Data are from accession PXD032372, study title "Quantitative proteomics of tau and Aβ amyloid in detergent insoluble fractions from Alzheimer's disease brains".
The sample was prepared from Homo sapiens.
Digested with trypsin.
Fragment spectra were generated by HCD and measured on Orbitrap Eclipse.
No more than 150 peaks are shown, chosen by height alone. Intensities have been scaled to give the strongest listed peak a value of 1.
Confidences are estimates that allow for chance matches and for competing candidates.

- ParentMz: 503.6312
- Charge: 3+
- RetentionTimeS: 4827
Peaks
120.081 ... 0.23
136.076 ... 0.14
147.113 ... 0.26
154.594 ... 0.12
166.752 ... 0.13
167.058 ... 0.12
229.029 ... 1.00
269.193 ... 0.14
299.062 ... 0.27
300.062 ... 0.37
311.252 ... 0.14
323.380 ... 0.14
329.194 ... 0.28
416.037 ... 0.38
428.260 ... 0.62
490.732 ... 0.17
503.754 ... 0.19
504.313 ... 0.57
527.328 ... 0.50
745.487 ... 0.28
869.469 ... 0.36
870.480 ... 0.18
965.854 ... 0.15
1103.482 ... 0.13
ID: KDLIGIDNLVVPGR, probability 90%
Elemental formula: C67H117N19O20 | Bonds covered: 4 of 13 | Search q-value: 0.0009 | Protein match: FERM, ARHGEF and pleckstrin domain-containing protein 1 (FARP1, Q9Y4F1) | Protein positions: 745-758 | Order not fixed by the main ion series: K1-G5, I6-N8, L9-V10, P12-R14
Peak assignments:
y3	329.194
y4	428.260
b5	527.328
b8	869.469
b8 iso1	870.480